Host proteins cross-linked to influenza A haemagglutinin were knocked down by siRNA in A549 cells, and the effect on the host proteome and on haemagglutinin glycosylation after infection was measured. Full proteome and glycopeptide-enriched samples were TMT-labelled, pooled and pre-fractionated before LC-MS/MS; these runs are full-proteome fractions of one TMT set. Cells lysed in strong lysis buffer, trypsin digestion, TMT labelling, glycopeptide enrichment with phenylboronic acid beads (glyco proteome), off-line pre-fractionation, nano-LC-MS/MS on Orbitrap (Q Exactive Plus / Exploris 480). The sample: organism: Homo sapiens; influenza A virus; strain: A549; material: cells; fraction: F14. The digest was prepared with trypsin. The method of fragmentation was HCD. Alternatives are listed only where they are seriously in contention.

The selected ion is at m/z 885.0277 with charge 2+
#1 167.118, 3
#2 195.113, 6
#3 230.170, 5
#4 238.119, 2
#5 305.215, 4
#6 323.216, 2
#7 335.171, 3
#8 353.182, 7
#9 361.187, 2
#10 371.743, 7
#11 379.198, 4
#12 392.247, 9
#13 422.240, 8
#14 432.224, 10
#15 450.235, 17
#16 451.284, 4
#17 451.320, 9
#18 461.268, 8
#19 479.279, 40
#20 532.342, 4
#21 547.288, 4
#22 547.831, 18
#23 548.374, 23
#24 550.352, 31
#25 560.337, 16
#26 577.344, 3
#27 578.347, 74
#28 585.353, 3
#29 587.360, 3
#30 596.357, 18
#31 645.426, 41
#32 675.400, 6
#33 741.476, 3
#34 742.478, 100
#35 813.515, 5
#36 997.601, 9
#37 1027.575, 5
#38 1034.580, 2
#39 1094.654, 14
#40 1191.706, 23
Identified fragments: 167.118 is internal PP-28, 195.113 is internal PP, 305.215 is intact tag, 353.182 is internal PPSA, 379.198 is internal PPPS, 392.247 is b(1), 450.235 is internal PPPSA, 451.284 is a(2), 451.320 is y(1), 461.268 is b(2)-18, 479.279 is b(2), 547.288 is internal PPPSAP, 547.831 is y(8)^2, 548.374 is y(2), 550.352 is a(3), 560.337 is b(3)-18, 578.347 is b(3), 596.357 is y(9)^2, 645.426 is y(3), 675.400 is b(4), 742.478 is y(4), 813.515 is y(5), 997.601 is y(7), 1027.575 is b(8), 1094.654 is y(8), 1191.706 is y(9)
Peptide call: (+304.21)-SSVPPPSAPPPK(+304.21), confident, 99%
Monoisotopic mass: 1768.0380 Da
Error: +1.6 ppm
Share of listed intensity explained: 90%
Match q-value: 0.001
Source protein: Nucleolar and coiled-body phosphoprotein 1 (NOLC1, Q14978)
Protein positions: 290-301
Organism: Homo sapiens
Neutral mass: 1768.041 Da
Cleavage: one end was not made by the enzyme